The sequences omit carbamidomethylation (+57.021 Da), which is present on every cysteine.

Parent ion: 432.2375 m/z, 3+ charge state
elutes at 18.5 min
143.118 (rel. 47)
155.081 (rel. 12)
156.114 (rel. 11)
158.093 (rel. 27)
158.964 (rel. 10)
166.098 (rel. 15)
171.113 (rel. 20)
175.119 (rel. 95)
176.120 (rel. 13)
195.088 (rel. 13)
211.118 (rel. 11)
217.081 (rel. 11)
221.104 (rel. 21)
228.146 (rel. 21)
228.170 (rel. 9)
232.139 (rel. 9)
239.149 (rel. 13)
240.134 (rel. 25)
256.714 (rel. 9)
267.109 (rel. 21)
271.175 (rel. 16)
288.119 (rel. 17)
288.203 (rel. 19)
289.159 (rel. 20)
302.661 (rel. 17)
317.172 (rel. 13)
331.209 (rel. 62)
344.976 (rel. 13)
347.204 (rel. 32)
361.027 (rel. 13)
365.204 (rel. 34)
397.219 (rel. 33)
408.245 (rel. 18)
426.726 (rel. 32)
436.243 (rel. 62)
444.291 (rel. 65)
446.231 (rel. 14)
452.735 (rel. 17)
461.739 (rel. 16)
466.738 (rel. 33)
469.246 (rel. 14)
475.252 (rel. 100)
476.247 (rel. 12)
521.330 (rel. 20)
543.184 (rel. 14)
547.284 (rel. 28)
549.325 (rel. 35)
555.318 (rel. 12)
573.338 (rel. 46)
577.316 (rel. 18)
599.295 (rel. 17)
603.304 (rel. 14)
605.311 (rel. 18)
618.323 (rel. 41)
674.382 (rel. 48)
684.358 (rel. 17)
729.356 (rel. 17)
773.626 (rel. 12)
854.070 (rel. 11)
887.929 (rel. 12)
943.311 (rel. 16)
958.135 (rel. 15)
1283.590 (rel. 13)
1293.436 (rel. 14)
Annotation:
175.119,y1 +R
232.139,y2 +G
331.209,y3 +V
446.231,y4 +D
547.284,y5 +T
618.323,y6 +A
228.146,b2 +AR
365.204,b3 +H
436.243,b4 +A
549.325,b5 +L
158.093,y1-NH3
729.356,y7-NH3
211.118,b2-NH3
408.245,a4
521.330,a5
288.119,int. ATD
First choice: ARHALQATDVGR
Posterior probability: 99%
Modified residues: none; Monoisotopic mass: 1293.6902 Da; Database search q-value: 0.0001; Precursor neutral mass: 1293.691 Da

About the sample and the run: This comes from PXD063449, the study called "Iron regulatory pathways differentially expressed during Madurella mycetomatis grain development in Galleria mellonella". The origin of the sample is Madurella mycetomatis. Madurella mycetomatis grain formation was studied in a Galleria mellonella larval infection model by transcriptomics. Recorded for this sample: strain: MM55; material: mycelia; treatment: iron limitation; time: 7 days; medium: iron-deplete yeast nitrogen base with glucose and glutamine, pH 6.5; extract: SDS lysate, FASP tryptic digest. Proteins were cut into peptides with trypsin. Measured on Q Exactive (HCD).